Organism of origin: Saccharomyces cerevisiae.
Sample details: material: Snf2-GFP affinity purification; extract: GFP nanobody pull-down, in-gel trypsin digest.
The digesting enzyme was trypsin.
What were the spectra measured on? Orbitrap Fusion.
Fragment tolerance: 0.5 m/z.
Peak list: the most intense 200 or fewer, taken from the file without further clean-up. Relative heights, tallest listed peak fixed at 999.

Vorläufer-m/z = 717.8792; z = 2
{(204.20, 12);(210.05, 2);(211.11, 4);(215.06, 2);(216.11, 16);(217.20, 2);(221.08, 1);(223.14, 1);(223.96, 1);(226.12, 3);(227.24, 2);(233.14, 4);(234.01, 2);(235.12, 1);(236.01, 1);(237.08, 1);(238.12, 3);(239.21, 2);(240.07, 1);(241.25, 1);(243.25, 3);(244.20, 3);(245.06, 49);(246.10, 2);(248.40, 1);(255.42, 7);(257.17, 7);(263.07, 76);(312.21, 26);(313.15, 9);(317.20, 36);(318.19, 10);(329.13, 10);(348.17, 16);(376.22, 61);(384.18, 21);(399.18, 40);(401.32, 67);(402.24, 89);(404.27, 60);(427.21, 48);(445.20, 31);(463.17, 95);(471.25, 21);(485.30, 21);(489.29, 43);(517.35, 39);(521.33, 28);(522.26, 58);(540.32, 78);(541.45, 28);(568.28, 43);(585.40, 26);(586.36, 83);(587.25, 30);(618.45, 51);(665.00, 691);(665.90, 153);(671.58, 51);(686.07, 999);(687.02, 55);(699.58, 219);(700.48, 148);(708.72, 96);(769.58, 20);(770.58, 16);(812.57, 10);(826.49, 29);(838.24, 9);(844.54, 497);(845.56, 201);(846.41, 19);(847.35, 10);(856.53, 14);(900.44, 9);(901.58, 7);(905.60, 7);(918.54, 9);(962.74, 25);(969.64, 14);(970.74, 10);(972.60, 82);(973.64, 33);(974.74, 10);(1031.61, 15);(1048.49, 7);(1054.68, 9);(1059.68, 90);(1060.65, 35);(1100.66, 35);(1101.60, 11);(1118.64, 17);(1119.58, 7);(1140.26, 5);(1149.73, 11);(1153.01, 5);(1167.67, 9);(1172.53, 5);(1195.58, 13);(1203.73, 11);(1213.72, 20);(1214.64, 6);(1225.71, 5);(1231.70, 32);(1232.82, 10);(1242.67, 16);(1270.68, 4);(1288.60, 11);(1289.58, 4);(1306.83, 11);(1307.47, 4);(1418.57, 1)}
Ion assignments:
y3 +IGK	317.20
y4 +S	404.27
y5 +L	517.35
y6 +T	618.45
y8 +PE	844.54
y9 +K	972.60
y10 +S	1059.68
b2 +[Formyl]-SM[Oxidation]	263.07
b3 +L	376.22
b4 +S	463.17
b11	1231.70
y8-H2O	826.49
y10-H2O(2+)	521.33
b2-H2O	245.06
b4-H2O	445.20
b10-H2O	1100.66
precursor-H2O(2+)	708.72
y8 iso1	845.56
y9 iso1	973.64
y10 iso1	1060.65
b11 iso1	1232.82
Top candidate: [Formyl]-SM[Oxidation]LSKPETLSIGK (60%); alternatively S[Formyl]M[Oxidation]LSKPETLSIGK (25%)
Protein match: SWI/SNF complex subunit SWI3 (SWI3, P32591); Protein positions: 772-784; Protein's organism: Saccharomyces cerevisiae; Measured neutral mass: 1433.744 Da